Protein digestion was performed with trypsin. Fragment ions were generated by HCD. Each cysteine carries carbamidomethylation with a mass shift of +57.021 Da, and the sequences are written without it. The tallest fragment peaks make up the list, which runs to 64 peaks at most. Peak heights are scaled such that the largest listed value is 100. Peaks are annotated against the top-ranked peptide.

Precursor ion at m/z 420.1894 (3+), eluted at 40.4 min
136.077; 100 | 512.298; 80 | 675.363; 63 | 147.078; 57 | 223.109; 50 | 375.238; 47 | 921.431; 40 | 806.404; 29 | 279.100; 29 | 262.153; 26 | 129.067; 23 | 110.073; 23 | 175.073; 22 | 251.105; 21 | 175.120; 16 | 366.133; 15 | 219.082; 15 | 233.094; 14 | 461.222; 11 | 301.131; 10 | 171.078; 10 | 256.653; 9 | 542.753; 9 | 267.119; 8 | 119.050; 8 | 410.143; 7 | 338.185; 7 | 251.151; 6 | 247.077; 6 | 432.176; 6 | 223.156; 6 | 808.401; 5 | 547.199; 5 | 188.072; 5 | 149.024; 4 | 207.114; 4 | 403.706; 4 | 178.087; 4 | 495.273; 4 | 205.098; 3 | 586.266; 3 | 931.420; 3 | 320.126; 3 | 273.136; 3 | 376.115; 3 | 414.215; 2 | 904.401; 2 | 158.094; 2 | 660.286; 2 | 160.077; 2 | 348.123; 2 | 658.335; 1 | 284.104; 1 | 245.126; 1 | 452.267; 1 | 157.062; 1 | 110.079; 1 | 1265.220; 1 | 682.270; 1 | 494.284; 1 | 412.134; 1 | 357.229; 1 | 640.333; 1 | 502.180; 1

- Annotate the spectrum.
  imm(H) (110.073), imm(Y) (136.077), a2 (147.078), b2-18 (157.062), y1-17 (158.094), b2 (175.073), y1 (175.120), internal DM-28 (219.082), internal SY-28 (223.109), internal HL-28 (223.156), internal SY-18 (233.094), y2-17 (245.126), internal DM (247.077), internal SY (251.105), internal HL (251.151), y4(2+) (256.653), y2 (262.153), internal YH-28 (273.136), internal YD (279.100), internal YH (301.131), b3-18 (320.126), y5(2+) (338.185), internal SYD-18 (348.123), y3-18 (357.229), internal SYD (366.133), y3 (375.238), y6(2+) (403.706), internal YDM (410.143), internal YHL (414.215), internal MYH (432.176), y7(2+) (461.222), y4-18 (494.284), y4-17 (495.273), y4 (512.298), y8(2+) (542.753), internal DMYH (547.199), y9(2+) (586.266), y5-17 (658.335), y5 (675.363), y6 (806.404), y7-17 (904.401), y7 (921.431)

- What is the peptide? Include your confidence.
  SSYDMYHLSR
ID confidence: firm

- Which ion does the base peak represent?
  The peak at m/z 136.077 is the ion imm(Y), which here means the immonium ion of tyrosine.

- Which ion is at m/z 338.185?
  The ion y5(2+) gives the peak at m/z 338.185; it corresponds to the last 5 residues (YHLSR), charge 2+.